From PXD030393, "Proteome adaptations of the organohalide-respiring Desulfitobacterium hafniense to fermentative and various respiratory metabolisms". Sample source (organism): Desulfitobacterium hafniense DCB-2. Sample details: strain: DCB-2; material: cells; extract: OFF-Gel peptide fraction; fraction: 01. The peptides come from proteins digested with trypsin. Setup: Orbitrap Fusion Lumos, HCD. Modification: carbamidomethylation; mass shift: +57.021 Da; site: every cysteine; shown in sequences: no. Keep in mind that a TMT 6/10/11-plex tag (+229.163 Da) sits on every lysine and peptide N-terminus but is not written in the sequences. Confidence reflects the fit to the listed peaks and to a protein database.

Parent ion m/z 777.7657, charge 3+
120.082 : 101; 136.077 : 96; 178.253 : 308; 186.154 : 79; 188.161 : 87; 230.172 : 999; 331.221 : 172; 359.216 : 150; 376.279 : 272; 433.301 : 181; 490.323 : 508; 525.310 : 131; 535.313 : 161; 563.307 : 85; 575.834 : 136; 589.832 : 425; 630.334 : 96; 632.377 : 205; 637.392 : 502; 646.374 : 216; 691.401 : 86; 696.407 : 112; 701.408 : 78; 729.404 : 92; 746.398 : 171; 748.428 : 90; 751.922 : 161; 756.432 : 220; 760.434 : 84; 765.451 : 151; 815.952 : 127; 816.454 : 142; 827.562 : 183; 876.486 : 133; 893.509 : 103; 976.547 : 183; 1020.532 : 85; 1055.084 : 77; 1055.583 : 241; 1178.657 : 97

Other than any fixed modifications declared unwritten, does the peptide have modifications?
Yep: oxidation on M8.

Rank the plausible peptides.
EGFKEELM(+15.99)QQFGGK, 99%

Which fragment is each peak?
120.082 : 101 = immonium F; 136.077 : 96 = none; 178.253 : 308 = none; 186.154 : 79 = none; 188.161 : 87 = none; 230.172 : 999 = intact tag; 331.221 : 172 = a1; 359.216 : 150 = b1; 376.279 : 272 = y1; 433.301 : 181 = y2; 490.323 : 508 = y3; 525.310 : 131 = b5^2; 535.313 : 161 = a3; 563.307 : 85 = b3; 575.834 : 136 = none; 589.832 : 425 = b6^2; 630.334 : 96 = none; 632.377 : 205 = none; 637.392 : 502 = y4; 646.374 : 216 = b7^2; 691.401 : 86 = internal-GFKE; 696.407 : 112 = none; 701.408 : 78 = none; 729.404 : 92 = none; 746.398 : 171 = none; 748.428 : 90 = y5-17; 751.922 : 161 = none; 756.432 : 220 = precursor-64^3; 760.434 : 84 = none; 765.451 : 151 = y5; 815.952 : 127 = none; 816.454 : 142 = none; 827.562 : 183 = none; 876.486 : 133 = y6-17; 893.509 : 103 = y6; 976.547 : 183 = y7-64; 1020.532 : 85 = none; 1055.084 : 77 = none; 1055.583 : 241 = none; 1178.657 : 97 = b6

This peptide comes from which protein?
Hemerythrin-like metal-binding protein (Dhaf_2262, B8FST2), residues 99 to 112.

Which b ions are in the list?
b1, b3, b5, b6 and b7.

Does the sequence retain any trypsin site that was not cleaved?
The sequence shows 1: after K4.